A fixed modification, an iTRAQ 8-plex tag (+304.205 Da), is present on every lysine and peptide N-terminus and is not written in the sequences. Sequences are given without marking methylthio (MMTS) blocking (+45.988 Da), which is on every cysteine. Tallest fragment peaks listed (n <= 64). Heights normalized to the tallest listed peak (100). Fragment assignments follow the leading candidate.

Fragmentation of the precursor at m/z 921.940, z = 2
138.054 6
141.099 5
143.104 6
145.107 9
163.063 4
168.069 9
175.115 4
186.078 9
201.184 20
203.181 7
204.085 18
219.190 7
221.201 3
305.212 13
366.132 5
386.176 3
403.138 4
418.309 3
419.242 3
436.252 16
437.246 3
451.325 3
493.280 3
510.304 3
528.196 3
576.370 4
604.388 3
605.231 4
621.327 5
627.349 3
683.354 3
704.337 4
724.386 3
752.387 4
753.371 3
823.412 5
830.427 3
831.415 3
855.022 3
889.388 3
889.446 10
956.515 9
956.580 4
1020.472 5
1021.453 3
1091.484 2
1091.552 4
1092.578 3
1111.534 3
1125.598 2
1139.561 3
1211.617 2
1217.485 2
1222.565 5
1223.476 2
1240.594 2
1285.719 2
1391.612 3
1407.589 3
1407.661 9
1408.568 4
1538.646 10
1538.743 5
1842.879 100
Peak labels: 175.12 y1+; 889.45 y9+; 1020.47 y10+; 1222.57 y12+; 436.25 b1+; 493.28 b2+; 621.33 b3+; 752.39 b4+; 823.41 b5+; 386.18 y3-NH3+; 1842.88 prec+; 305.21 whole tag
Possible peptides:
- MGQMAMGGAMGINNR: 0.90
Backbone bonds with an ion: 7 of 14; From protein: Non-POU domain-containing octamer-binding protein (NONO, Q15233); Position in protein: 384-398; Species: Homo sapiens; Measured neutral mass: 1841.865 Da; Residues whose order the peaks leave open: G7-N14

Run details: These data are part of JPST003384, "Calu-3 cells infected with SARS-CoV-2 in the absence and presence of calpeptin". The sample was sourced from Homo sapiens. Sample details: strain: Calu-3; material: cells. enzyme=trypsin. For these measurements the instrument was TripleTOF 5600.